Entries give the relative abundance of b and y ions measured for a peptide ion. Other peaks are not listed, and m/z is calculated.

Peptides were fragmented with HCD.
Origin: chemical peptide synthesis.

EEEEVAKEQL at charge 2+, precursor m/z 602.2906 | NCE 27
132.102 24 y1
259.092 55 b2
260.160 12 y2
388.135 12 b3
517.178 13 b4
517.298 33 y4
588.335 100 y5
687.404 51 y6
816.446 38 y7
945.489 33 y8

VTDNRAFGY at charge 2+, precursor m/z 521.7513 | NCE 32
182.081 55 y1
201.123 19 b2
239.103 26 y2
386.171 5 y3
472.217 5 y8²⁺
586.294 5 b5
657.331 13 b6
727.352 48 y6
804.400 19 b7
842.379 90 y7
861.421 15 b8
943.427 100 y8

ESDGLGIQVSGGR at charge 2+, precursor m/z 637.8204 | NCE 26
217.082 3 b2
232.140 2 y2
289.162 9 y3
332.109 2 b3
376.194 28 y4
389.130 6 b4
443.759 3 y9²⁺
472.270 2 y10²⁺
475.262 20 y5
502.214 11 b5
529.783 3 y11²⁺
559.236 5 b6
573.299 2 y12²⁺
603.321 57 y6
672.320 7 b7
716.405 16 y7
773.426 100 y8
800.378 3 b8
886.510 7 y9
899.447 4 b9
943.532 10 y10
1058.559 8 y11

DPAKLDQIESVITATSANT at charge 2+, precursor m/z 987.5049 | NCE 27
120.066 3 y1
213.087 8 b2
234.108 45 y2
284.124 14 b3
305.146 13 y3
392.178 17 y4
412.219 22 b4
493.225 33 y5
505.761 6 b9²⁺
525.303 26 b5
549.277 17 b10²⁺
564.262 24 y6
598.812 15 b11²⁺
640.330 34 b6
655.354 29 b12²⁺
665.310 39 y7
705.877 39 b13²⁺
741.396 17 b14²⁺
768.389 29 b7
778.394 30 y8
791.920 23 b15²⁺
870.954 7 b17²⁺
881.473 56 b8
1010.515 46 b9
1097.547 32 b10
1196.616 100 b11
1309.700 84 b12
1410.747 27 b13
1481.785 33 b14
1582.832 22 b15
1740.901 8 b17

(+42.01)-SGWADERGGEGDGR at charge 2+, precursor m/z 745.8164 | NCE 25
175.119 6 y1
232.140 100 y2
347.167 3 y3
373.151 5 b3
402.191 10 y8²⁺
404.189 14 y4
444.188 2 b4
466.713 59 y9²⁺
524.226 2 y10²⁺
647.274 5 y7
652.784 1 y12²⁺
681.295 2 y13²⁺
844.358 3 b7
1087.444 8 b10
1144.465 2 b11
1259.492 44 b12
1316.514 2 b13

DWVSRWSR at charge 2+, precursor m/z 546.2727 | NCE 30
175.119 13 y1
262.151 2 y2
302.114 14 b2
346.185 2 y5²⁺
395.720 3 y6²⁺
401.182 2 b3
448.230 3 y3
488.759 100 y7²⁺
644.315 2 b5
691.363 2 y5
790.432 2 y6
830.394 1 b6
917.426 4 b7

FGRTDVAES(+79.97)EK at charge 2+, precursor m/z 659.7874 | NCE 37
147.113 70 y1
205.097 4 b2
276.155 8 y2
338.674 2 b6²⁺
361.198 11 b3
462.246 3 b4
577.273 100 b5
676.341 61 b6
747.378 88 b7
876.421 37 b8